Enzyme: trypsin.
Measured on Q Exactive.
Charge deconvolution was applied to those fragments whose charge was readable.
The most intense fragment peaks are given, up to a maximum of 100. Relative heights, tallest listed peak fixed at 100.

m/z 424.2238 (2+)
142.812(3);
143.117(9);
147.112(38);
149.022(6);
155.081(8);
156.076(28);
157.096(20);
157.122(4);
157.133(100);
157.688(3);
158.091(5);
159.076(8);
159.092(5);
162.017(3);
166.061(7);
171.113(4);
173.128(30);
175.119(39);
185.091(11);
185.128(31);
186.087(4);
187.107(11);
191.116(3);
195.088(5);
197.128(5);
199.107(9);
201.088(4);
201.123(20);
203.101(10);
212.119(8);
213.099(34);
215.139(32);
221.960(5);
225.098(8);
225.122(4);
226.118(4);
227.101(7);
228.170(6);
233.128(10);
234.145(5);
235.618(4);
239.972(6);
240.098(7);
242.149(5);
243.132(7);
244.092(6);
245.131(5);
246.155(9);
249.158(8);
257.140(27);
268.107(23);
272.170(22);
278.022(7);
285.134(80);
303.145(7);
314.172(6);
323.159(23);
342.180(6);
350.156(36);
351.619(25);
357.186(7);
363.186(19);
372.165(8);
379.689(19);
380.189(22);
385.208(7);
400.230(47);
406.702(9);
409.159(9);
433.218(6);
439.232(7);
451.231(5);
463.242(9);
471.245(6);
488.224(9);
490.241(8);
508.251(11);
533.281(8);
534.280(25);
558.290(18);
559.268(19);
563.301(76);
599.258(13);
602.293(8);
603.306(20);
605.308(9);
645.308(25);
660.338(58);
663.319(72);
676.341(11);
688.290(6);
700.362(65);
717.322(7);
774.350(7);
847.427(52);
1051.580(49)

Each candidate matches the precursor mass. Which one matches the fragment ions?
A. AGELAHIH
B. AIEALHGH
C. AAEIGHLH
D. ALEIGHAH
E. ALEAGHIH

B, namely AIEALHGH.

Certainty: 0.99
Peak annotations:
156.076 → y(1)
157.133 → a(2)
185.128 → b(2)
195.088 → y(2)-H2O
213.099 → y(2)
314.172 → b(3)
323.159 → y(6)-H2O++
350.156 → y(3)
385.208 → b(4)
451.231 → int. EALH
463.242 → y(4)
534.280 → y(5)
645.308 → y(6)-H2O
663.319 → y(6)